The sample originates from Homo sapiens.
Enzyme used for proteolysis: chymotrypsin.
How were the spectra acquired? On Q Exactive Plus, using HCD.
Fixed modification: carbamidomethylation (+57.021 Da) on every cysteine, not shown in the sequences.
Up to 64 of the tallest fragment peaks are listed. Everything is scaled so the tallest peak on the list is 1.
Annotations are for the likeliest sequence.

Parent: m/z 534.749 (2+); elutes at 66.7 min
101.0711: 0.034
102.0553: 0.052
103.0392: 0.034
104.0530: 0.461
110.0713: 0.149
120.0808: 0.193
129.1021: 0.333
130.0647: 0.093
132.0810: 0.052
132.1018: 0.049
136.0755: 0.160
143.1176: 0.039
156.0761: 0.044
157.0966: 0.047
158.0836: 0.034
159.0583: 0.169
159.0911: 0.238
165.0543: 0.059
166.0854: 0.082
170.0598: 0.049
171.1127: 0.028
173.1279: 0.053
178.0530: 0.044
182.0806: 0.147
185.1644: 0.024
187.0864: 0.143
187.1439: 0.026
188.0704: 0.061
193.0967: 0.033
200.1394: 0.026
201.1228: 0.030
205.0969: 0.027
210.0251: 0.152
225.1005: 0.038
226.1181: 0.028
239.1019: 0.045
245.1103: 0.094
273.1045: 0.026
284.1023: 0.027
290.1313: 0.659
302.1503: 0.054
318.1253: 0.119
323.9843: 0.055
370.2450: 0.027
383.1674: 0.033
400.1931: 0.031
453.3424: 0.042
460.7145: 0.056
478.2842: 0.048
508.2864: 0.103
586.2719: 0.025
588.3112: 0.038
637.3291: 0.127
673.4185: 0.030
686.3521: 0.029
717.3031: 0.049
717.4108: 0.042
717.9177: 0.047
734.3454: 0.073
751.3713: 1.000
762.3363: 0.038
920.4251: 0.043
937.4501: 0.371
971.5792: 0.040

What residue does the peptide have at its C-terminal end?
The residue is tyrosine (Y).

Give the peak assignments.
182.0806	y1
239.1019	y2
508.2864	y4
637.3291	y5
751.3713	y6
937.4501	y7
318.1253	b2
734.3454	y6-NH3
920.4251	y7-NH3
460.7145	y7-NH3(2+)
290.1313	a2
143.1176	int(LG-CO)
171.1127	int(LG)
400.1931	int(NER)
586.2719	int(WNER)
102.0553	immonium E
104.0530	immonium M
136.0755	immonium Y
159.0911	immonium W

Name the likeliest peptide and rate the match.
  MWNERLGY | almost certain, 99%

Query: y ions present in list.
y1, y2, y4, y5, y6 and y7.

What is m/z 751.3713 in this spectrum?
The ion at m/z 751.3713 is y6, corresponding to the last 6 residues (NERLGY), charge 1+.

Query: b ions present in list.
b2.

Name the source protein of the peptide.
Creatine kinase S-type, mitochondrial (CKMT2, P17540), residues 306 to 313 (other genes whose proteins hold it: 1).